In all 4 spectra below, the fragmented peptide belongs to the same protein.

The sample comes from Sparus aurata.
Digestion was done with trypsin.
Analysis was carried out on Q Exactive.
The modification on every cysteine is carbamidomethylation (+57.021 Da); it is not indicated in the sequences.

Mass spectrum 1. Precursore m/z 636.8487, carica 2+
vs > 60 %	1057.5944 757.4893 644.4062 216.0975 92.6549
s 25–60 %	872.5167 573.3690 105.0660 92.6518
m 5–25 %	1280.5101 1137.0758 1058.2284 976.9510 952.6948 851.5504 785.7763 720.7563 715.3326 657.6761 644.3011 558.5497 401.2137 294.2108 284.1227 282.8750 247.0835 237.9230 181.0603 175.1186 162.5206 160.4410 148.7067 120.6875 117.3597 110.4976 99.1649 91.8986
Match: SQANDLAVLVSR
Assignment confidence: 0.99
Ions assigned:
175.1186  y1+
216.0975  b2+
573.3690  y5+
644.4062  y6+
757.4893  y7+
872.5167  y8+
1057.5944  y10+

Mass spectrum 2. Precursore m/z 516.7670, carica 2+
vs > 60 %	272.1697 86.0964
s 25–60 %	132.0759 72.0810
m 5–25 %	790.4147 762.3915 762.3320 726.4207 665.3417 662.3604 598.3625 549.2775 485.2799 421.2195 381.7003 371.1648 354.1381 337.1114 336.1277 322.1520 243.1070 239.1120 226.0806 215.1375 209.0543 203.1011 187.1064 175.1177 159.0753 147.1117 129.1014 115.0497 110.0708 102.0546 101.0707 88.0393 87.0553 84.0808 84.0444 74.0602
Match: NQQLQVM(+15.99)R
Assignment confidence: 0.99
Ions assigned:
72.0810  imm V
84.0444  imm Q-NH3
86.0964  imm L/I
87.0553  a1+
101.0707  imm Q
175.1177  y1+
226.0806  b2-NH3+
243.1070  b2+
322.1520  y2+
354.1381  b3-NH3+
371.1648  b3+
421.2195  y3+
485.2799  y4-CH4SO+
549.2775  y4+
598.3625  y5-CH4SO+
662.3604  y5+
726.4207  y6-CH4SO+
790.4147  y6+

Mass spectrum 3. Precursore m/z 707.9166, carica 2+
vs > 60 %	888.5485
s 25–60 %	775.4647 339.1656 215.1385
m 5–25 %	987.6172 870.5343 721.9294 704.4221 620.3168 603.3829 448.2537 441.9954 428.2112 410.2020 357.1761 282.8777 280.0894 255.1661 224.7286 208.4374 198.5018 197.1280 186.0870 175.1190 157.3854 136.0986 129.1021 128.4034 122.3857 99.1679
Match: EINAVIATLTTLR
Assignment confidence: 0.99
Ions assigned:
175.1190  y1+
186.0870  int NA
215.1385  a2+
339.1656  b3-H2O+
357.1761  b3+
410.2020  b4-H2O+
428.2112  b4+
603.3829  y5+
704.4221  y6+
775.4647  y7+
870.5343  y8-H2O+
888.5485  y8+
987.6172  y9+

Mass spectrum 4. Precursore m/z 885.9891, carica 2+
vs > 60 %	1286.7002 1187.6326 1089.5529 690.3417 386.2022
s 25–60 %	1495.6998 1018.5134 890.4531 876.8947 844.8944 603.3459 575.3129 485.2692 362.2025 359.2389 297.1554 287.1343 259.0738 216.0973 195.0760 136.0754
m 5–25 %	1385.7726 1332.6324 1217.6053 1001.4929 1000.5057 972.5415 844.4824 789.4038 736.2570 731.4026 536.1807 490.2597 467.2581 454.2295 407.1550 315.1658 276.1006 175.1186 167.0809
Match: VSQAVVSQQLQLQSQK
Assignment confidence: 0.99
Ions assigned:
287.1343  int SQA
297.1554  b3-H2O+
315.1658  b3+
362.2025  y3+
386.2022  b4+
467.2581  b5-H2O+
485.2692  b5+
490.2597  y4+
603.3459  y5+
731.4026  y6+
844.4824  y7+
972.5415  y8+
1187.6326  y10+
1286.7002  y11+
1385.7726  y12+
Likely interfering peptide: QM(+15.99)YDQAQTVDTDALR, 2+, precursor 885.90. Ions: y1+ 175.1186, b2+ 276.1006, y3+ 359.2389, y5+ 575.3129, y6+ 690.3417, y7+ 789.4038, y8+ 890.4531, y9+ 1018.5134, y10+ 1089.5529, y11+ 1217.6053, y12+ 1332.6324, y13+ 1495.6998

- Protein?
  Envoplakin-like (LOC115575925, A0A671U1Y1).